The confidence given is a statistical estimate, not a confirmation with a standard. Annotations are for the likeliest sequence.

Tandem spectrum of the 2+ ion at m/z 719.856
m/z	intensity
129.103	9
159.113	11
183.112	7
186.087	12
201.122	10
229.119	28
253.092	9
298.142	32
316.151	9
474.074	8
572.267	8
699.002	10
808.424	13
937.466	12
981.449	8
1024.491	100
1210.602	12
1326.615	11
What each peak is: 1024.491 y9+ | 298.142 b3-H2O+ | 229.119 b2+ | 808.424 y7+ | 937.466 y8+ | 1210.602 y11+ | 186.087 internal AN | 201.122 a2+ | 316.151 b3+ | 129.103 y1-H2O+
Call: IDSVSEANLFESK
Confidence: 90%
Could also be: none
Mods: none
Intensity explained: 76%
Cleavages seen: 5 of 12
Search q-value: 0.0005
Protein: WASH complex subunit 2 isoform X1 (LOC113502322, A0A7E5WHK9)
Location: 1119-1131
Precursor neutral mass: 1437.697 Da

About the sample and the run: Organisms in this study: Spodoptera frugiperda and Trichoplusia ni. The sample: strain: High Five; material: cells; extract: tryptic peptides, high pH reversed-phase prefractionated; method: MaxQuant Andromeda peak list, HCD FTMS. Protease for the digest: trypsin. Note that fragments of known charge are reported as if singly charged.